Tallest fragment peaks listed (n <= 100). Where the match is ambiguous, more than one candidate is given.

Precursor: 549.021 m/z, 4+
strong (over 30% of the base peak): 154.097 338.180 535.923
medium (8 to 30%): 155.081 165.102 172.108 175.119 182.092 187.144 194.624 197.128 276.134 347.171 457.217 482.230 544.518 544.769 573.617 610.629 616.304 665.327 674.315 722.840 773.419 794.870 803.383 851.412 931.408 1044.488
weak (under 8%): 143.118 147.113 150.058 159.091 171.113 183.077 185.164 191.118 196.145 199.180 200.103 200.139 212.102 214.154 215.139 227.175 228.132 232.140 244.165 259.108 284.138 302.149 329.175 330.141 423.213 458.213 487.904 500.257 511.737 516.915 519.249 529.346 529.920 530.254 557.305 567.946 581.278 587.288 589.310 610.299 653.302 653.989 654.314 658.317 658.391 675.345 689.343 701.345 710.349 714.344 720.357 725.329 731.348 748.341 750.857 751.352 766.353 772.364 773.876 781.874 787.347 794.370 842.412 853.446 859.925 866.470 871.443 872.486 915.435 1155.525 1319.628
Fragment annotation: 175.119 [y1 +R], 232.140 [y2 +G], 194.624 [y3++ +R], 338.180 [y6++ +ASE], 511.737 [y9++ +TMD], 731.348 [y12++ +PWR], 487.904 [y12+++], 516.915 [y13+++ +S], 803.383 [y14++ +G], 535.923 [y14+++], 859.925 [y15++ +I], 573.617 [y15+++], 616.304 [y16+++ +Q], 665.327 [y17+++ +F], 200.103 [b2 +QA], 347.171 [b3 +F], 500.257 [y4-NH3], 587.288 [y5-NH3], 329.175 [y6-H2O++], 772.364 [y7-H2O], 581.278 [y10-NH3++], 674.315 [y11-NH3++], 722.840 [y12-NH3++], 766.353 [y13-NH3++], 794.370 [y14-H2O++], 794.870 [y14-NH3++], 851.412 [y15-NH3++], 915.435 [y16-NH3++], 182.092 [b2-H2O], 183.077 [b2-NH3], 330.141 [b3-NH3], 457.217 [b4-H2O], 750.857 [b13-H2O++], 751.352 [b13-NH3++], 172.108 [a2], 544.518 [prec-H2O++++], 544.769 [prec-NH3++++], 143.118 [int(IG-CO)], 171.113 [int(IG)], 276.134 [int(FQ)], 284.138 [int(PW)], 159.091 [immonium W]
Best match: QAFQIGSPWRTMDASERGR
Confidence: about even
Competing matches: QAFQLGSPWRTMDASERGR (about even)
These differ only by I and L, which have the same mass.
Measured neutral mass: 2192.055 Da

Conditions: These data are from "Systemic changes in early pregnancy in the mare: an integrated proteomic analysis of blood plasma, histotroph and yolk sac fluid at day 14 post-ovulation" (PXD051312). The sample analysed here came from Equus caballus. Digestion of the proteins employed trypsin. The fragmentation method was HCD.